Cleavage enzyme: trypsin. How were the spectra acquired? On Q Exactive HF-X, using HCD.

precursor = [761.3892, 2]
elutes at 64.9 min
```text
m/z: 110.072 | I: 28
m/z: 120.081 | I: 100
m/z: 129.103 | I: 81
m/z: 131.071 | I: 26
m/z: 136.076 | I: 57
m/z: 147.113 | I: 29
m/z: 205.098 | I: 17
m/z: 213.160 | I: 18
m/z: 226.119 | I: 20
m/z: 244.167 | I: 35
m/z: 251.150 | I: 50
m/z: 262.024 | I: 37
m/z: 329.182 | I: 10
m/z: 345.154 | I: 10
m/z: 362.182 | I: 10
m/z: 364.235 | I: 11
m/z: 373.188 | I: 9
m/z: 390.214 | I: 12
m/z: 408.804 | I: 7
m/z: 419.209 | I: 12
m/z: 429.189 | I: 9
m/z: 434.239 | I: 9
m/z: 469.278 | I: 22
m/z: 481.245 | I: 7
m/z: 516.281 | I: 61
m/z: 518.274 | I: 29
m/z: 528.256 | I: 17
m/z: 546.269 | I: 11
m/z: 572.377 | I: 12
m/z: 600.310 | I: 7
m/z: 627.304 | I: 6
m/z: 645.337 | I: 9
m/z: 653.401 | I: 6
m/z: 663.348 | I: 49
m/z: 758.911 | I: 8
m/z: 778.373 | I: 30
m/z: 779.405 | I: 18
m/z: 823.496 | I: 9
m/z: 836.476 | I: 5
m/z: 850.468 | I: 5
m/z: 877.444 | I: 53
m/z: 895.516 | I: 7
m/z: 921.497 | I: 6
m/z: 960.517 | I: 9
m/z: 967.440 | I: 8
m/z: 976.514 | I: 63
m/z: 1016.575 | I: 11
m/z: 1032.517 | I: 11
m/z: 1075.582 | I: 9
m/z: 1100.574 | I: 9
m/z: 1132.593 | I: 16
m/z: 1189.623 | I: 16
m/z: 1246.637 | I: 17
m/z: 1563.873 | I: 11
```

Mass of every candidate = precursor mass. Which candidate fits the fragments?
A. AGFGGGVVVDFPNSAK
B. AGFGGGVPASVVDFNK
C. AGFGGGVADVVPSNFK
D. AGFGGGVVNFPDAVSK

Chosen: A (AGFGGGVVVDFPNSAK). b and y ions matched in the spectrum: 12 for A, 7 for B, 7 for C and 9 for D.

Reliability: 0.99
Assignments: imm. F 120.081, y1-H2O 129.103, y1 147.113, GF internal 205.098, b6-H2O 429.189, y5 516.281, a7 518.274, b7-H2O 528.256, b7 546.269, b8 645.337, y6 663.348, y7 778.373, y8 877.444, y9 976.514, y10 1075.582, y11 1132.593, y12 1189.623, y13 1246.637